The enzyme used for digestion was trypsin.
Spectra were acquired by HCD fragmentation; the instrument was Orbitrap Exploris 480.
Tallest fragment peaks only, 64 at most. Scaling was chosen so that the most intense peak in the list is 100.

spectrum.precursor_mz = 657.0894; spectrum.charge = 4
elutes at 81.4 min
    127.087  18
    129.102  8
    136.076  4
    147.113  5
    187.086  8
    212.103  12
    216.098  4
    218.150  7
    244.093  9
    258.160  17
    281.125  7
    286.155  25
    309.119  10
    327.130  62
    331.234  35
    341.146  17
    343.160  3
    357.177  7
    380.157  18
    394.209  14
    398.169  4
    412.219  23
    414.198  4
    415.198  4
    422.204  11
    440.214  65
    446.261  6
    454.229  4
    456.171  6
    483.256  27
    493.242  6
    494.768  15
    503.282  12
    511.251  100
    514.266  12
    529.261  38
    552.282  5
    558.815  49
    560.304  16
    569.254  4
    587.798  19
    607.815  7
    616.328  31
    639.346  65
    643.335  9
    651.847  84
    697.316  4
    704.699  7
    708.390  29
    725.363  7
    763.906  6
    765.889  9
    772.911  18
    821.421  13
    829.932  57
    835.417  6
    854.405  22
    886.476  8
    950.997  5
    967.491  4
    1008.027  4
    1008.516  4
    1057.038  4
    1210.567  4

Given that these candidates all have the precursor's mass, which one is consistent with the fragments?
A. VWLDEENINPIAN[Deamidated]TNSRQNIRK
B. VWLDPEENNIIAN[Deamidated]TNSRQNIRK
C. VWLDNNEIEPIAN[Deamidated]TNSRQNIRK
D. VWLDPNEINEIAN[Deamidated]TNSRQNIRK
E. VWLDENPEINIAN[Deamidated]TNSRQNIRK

Selected: D, VWLDPNEINEIAN[Deamidated]TNSRQNIRK. For the b and y ions, the match counts are 9 for A, 10 for B, 10 for C, 17 for D and 11 for E.

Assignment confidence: fairly confident
Fragment assignments: 129.102 = y1-H2O, 147.113 = y1, 258.160 = a2, 286.155 = b2, 327.130 = int(DPN), 341.146 = int(PNE), 357.177 = int(NEI), 415.198 = int(WLD), 440.214 = int(LDPN), 454.229 = int(PNEI), 456.171 = int(DPNE), 514.266 = b4, 558.815 = y9²⁺, 607.815 = y10-NH3²⁺, 616.328 = y10²⁺, 643.335 = y11-NH3²⁺, 651.847 = y11²⁺, 697.316 = int(PNEINE), 704.699 = y18³⁺, 708.390 = y12²⁺, 725.363 = b6, 763.906 = y13-H2O²⁺, 772.911 = y13²⁺, 821.421 = y14-NH3²⁺, 829.932 = y14²⁺, 854.405 = b7, 886.476 = y15²⁺, 950.997 = y16²⁺, 967.491 = b8, 1008.027 = y17²⁺, 1210.567 = b10